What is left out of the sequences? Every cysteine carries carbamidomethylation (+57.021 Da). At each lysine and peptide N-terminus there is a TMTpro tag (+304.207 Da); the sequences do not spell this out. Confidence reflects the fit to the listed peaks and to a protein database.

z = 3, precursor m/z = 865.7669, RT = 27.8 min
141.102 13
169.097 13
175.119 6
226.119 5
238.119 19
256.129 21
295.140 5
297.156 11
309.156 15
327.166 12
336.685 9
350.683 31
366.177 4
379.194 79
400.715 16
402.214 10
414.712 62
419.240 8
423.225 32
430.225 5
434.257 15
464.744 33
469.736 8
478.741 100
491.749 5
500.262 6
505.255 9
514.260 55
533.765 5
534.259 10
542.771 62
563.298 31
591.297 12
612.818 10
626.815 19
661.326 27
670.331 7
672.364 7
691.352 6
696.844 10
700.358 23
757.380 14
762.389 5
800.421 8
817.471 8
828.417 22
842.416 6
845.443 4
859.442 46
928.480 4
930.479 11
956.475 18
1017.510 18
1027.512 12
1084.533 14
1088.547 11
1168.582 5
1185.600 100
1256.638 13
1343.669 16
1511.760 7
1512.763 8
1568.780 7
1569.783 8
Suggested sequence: EEHGAQAGPASAPASAPAQGSPFR
Estimated confidence: 99%
Precursor error: -0.4 ppm | Intensity explained: 88% | Cleavages seen: 20 of 23 | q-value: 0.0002 | Residues the ladder does not order: Q19-S21, P22-F23
Peak identities: 141.102 = int(PA-28) | 169.097 = int(PA) | 175.119 = y1 | 226.119 = int(AGP) | 238.119 = int(PAS-18) | 256.129 = int(PAS) | 297.156 = int(PAQ) | 327.166 = int(PASA) | 350.683 = b3^2+ | 379.194 = b4^2+ | 402.214 = y3-17 | 414.712 = b5^2+ | 419.240 = y3 | 430.225 = y8^2+ | 434.257 = b1 | 469.736 = b6-18^2+ | 478.741 = b6^2+ | 505.255 = b7-18^2+ | 514.260 = b7^2+ | 533.765 = b8-18^2+ | 534.259 = b8-17^2+ | 542.771 = b8^2+ | 563.298 = b2 | 591.297 = b9^2+ | 626.815 = b10^2+ | 661.326 = b11-18^2+ | 670.331 = b11^2+ | 672.364 = a3 | 691.352 = y6 | 696.844 = b12-18^2+ | 700.358 = b3 | 757.380 = b4 | 762.389 = y7 | 800.421 = a5 | 828.417 = b5 | 842.416 = y8-17 | 859.442 = y8 | 928.480 = a6 | 930.479 = y9 | 956.475 = b6 | 1017.510 = y10 | 1027.512 = b7 | 1084.533 = b8 | 1088.547 = y11 | 1168.582 = y12-17 | 1185.600 = y12 | 1256.638 = y13 | 1343.669 = y14 | 1511.760 = y16 | 1512.763 = y16 isotope | 1568.780 = y17 | 1569.783 = y17 isotope

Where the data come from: Taxon: Rattus norvegicus. Sample conditions: material: whole brain. Peptides were generated by digestion with trypsin. Spectra were recorded on Orbitrap Fusion using HCD fragmentation.